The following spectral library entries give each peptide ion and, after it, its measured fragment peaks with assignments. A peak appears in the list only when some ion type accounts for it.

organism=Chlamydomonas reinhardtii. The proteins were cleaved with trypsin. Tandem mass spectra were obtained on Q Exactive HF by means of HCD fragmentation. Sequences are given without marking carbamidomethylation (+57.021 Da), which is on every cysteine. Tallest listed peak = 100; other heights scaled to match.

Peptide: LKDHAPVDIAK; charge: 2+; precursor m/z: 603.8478
productMz 110.07 | y 21 | id imm. H
productMz 129.10 | y 100 | id y1-H2O
productMz 130.09 | y 20 | id y1-NH3
productMz 147.11 | y 39 | id y1
productMz 218.15 | y 35 | id y2
productMz 242.19 | y 8 | id b2
productMz 312.15 | y 10 | id int PVD
productMz 324.13 | y 17 | id int DHA
productMz 331.23 | y 13 | id y3
productMz 438.73 | y 12 | id b8++
productMz 483.26 | y 9 | id y9++
productMz 547.31 | y 11 | id y10++
productMz 565.31 | y 16 | id b5
productMz 642.38 | y 35 | id y6
productMz 713.42 | y 16 | id y7
productMz 850.48 | y 9 | id y8
productMz 876.45 | y 19 | id b8
productMz 965.50 | y 12 | id y9
Posterior probability: 99%

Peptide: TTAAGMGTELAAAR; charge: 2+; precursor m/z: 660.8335
productMz 115.09 | y 12 | id int AA-CO
productMz 129.07 | y 9 | id int AG
productMz 143.08 | y 13 | id int AA
productMz 159.08 | y 9 | id int GT
productMz 175.11 | y 28 | id a2
productMz 175.12 | y 31 | id y1
productMz 185.09 | y 84 | id b2-H2O
productMz 200.10 | y 15 | id int AAG
productMz 203.10 | y 32 | id b2
productMz 256.13 | y 69 | id b3-H2O
productMz 274.14 | y 25 | id b3
productMz 317.19 | y 10 | id y3
productMz 388.23 | y 8 | id y4
productMz 402.20 | y 9 | id b5
productMz 501.31 | y 12 | id y5
productMz 630.35 | y 18 | id y6
productMz 731.40 | y 15 | id y7
productMz 788.43 | y 100 | id y8
productMz 919.46 | y 32 | id y9
productMz 976.49 | y 86 | id y10
productMz 1047.53 | y 48 | id y11
productMz 1118.56 | y 38 | id y12
Posterior probability: 99%

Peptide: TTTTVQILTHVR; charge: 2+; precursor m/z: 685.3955
productMz 110.07 | y 42 | id imm. H
productMz 175.11 | y 24 | id a2
productMz 175.12 | y 32 | id y1
productMz 185.09 | y 44 | id b2-H2O
productMz 203.10 | y 37 | id b2
productMz 286.14 | y 22 | id b3-H2O
productMz 387.19 | y 35 | id b4-H2O
productMz 512.29 | y 37 | id y4
productMz 625.38 | y 50 | id y5
productMz 738.46 | y 45 | id y6
productMz 866.52 | y 100 | id y7
productMz 942.50 | y 20 | id b9-NH3
productMz 965.59 | y 34 | id y8
productMz 1066.63 | y 25 | id y9
productMz 1167.68 | y 22 | id y10
Posterior probability: 99%

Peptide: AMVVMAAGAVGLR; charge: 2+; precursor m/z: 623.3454
productMz 175.09 | y 47 | id a2
productMz 175.12 | y 49 | id y1
productMz 203.08 | y 100 | id b2
productMz 302.15 | y 59 | id b3
productMz 643.39 | y 42 | id y7
productMz 714.43 | y 50 | id y8
productMz 845.47 | y 66 | id y9
productMz 944.53 | y 45 | id y10
productMz 1043.61 | y 14 | id y11
Posterior probability: 99%